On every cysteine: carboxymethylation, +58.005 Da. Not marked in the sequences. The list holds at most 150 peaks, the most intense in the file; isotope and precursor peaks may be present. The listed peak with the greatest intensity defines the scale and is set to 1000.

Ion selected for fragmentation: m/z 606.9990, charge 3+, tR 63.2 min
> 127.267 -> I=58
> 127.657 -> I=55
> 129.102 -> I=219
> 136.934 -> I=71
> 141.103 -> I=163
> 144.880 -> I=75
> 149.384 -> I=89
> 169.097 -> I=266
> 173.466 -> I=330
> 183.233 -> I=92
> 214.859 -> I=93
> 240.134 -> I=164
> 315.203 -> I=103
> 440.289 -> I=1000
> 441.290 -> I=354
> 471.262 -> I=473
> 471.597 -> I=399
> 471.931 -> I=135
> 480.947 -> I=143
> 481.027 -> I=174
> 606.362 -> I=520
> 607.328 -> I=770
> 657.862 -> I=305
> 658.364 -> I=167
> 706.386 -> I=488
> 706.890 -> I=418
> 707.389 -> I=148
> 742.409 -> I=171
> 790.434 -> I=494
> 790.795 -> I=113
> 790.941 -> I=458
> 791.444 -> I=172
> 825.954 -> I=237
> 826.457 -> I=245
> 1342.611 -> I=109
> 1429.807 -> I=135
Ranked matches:
* APAPAPPGTVTQVDVRSR | about even
Neutral mass: 1817.975 Da
Explained peaks: 657.86 [y12^2], 706.39 [y13^2], 790.43 [y15^2], 825.95 [y16^2], 169.10 [b2], 240.13 [b3], 141.10 [a2], 658.36 [y12^2+i], 706.89 [y13^2+i], 707.39 [y13^2+2i], 790.94 [y15^2+i], 791.44 [y15^2+2i], 826.46 [y16^2+i]

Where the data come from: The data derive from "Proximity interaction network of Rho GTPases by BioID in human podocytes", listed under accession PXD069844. Sample: Homo sapiens. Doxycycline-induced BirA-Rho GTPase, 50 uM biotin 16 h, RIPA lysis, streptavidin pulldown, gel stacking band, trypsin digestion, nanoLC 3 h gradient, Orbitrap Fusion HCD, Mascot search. Digestion enzyme: trypsin. Instrument | Orbitrap Fusion.